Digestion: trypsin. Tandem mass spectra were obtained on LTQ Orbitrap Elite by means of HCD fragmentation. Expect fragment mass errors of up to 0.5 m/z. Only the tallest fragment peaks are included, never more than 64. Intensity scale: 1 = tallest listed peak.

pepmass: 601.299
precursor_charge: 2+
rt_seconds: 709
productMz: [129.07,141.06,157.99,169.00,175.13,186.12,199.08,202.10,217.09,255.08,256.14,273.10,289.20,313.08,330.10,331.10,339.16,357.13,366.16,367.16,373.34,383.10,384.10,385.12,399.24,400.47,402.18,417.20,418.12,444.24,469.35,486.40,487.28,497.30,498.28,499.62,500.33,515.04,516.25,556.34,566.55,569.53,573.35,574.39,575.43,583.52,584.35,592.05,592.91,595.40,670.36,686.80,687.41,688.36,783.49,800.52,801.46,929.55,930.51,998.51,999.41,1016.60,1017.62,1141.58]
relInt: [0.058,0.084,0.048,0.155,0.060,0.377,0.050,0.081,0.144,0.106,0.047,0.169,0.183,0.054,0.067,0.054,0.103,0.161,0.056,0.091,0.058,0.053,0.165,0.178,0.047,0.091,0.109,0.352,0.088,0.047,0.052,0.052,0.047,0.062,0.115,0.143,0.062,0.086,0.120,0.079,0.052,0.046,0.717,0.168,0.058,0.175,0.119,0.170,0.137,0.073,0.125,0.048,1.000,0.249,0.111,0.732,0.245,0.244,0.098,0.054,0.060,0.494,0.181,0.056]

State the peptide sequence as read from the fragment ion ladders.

Charge 2+ and m/z 601.299 put the neutral mass of the precursor at 1200.583 Da.

Reading from the C-terminal end, the y series starts at water plus a proton (19.018):
y1 175.13: +156.11 = R
y2 289.20: +114.07 = N
y3 417.20: +128.00 = K/Q
y4 516.25: +99.05 = V
y5 573.35: +57.10 = G
y6 687.41: +114.06 = N
y7 800.52: +113.11 = L/I
y8 929.55: +129.03 = E
y9 1016.60: +87.05 = S
Last y ion to MH+: 184.99 = a mass that would fit A + N, or G + K/Q

Take a proton (1.007) as the start and read the b series from the N-terminus:
b2 186.12: +185.11 = a mass that would fit A + N, or G + K/Q
b3 273.10: +86.98 = S
b4 402.18: +129.08 = E

So far the sequence reads [185.11]SELNGV(K/Q)NR, with masses in place of the unread parts. L is written for L/I.

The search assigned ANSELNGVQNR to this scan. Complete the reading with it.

185.11 Da is AN, whose residues add up to 185.080.
Peptide mass: 1200.585 Da (calculated).

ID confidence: 99%
Explained peaks: 169.00 -> b2-NH3, 175.13 -> y1, 186.12 -> b2, 255.08 -> b3-H2O, 273.10 -> b3, 289.20 -> y2, 384.10 -> b4-H2O, 385.12 -> b4-NH3, 399.24 -> y3-H2O, 402.18 -> b4, 417.20 -> y3, 418.12 -> y3 13C, 497.30 -> b5-H2O, 498.28 -> b5-NH3 or y4-H2O, 516.25 -> y4, 556.34 -> y5-NH3, 573.35 -> y5, 574.39 -> y5 13C, 670.36 -> y6-NH3, 687.41 -> y6, 688.36 -> y6 13C, 783.49 -> y7-NH3, 800.52 -> y7, 801.46 -> y7 13C, 929.55 -> y8, 930.51 -> y8 13C, 998.51 -> y9-H2O, 1016.60 -> y9, 1017.62 -> y9 13C